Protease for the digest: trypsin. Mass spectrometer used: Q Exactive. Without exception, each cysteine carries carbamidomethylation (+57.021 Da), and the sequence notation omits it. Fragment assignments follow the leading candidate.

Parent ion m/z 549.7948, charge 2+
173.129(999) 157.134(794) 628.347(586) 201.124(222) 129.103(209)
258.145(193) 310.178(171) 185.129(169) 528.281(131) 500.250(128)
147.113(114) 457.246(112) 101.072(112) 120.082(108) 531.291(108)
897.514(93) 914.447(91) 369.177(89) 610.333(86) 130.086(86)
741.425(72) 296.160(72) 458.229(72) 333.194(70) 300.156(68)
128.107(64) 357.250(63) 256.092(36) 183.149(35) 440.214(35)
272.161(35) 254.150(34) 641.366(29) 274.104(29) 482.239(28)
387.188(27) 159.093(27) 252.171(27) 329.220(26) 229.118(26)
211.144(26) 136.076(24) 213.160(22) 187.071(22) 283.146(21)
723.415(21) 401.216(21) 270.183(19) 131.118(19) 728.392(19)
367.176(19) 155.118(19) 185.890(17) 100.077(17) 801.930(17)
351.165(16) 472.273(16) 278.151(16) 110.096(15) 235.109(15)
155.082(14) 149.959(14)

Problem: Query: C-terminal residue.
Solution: Lysine, symbol K.

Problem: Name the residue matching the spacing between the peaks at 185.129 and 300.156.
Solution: The difference is 115.027, which corresponds to aspartate (D), residue mass 115.027.

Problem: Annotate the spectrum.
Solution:
ion	m/z
y1 +K	147.11
y2 +Y	310.18
y3 +F	457.25
y4 +A	528.28
y5 +L	641.37
y6 +S	728.39
b2 +AI	185.13
b3 +D	300.16
b5 +AS	458.23
y1-H2O	129.10
y1-NH3	130.09
b5-H2O	440.21
a2	157.13
a3	272.16
internal DAS-H2O	256.09
internal DAS	274.10
internal IDAS	387.19
immonium F	120.08
immonium Y	136.08

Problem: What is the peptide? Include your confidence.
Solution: AIDASLAFYK
Match confidence: 0.99

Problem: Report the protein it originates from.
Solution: Mitochondrial import receptor subunit tom20 (tom20, P35848), residues 107 to 116.

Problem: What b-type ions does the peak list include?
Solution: b2, b3 and b5.